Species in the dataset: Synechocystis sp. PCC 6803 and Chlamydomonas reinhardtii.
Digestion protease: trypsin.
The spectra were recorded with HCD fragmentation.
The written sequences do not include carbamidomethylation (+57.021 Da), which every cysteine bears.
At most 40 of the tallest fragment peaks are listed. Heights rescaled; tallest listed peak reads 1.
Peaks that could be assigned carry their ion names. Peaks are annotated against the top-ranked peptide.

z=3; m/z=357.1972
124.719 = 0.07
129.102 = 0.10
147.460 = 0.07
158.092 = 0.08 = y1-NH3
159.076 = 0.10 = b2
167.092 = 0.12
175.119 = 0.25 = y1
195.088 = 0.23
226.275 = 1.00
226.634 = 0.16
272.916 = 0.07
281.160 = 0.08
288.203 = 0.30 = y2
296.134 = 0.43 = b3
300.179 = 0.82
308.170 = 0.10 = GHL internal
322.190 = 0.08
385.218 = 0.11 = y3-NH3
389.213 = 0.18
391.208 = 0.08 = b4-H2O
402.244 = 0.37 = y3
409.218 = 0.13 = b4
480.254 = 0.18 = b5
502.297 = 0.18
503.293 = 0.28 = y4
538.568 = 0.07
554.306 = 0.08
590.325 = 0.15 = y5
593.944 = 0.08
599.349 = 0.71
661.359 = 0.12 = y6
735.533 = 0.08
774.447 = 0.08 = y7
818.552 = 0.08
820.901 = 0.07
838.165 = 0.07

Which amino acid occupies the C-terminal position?
R, that is, arginine.

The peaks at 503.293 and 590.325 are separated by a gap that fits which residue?
The step is 87.032; serine (S) has residue mass 87.032 and matches it.

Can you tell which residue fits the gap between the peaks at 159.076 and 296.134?
Observed 137.058, residue mass 137.059, matched to histidine (H).

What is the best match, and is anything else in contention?
TGHLASTNLR
Estimated confidence: confident, 99%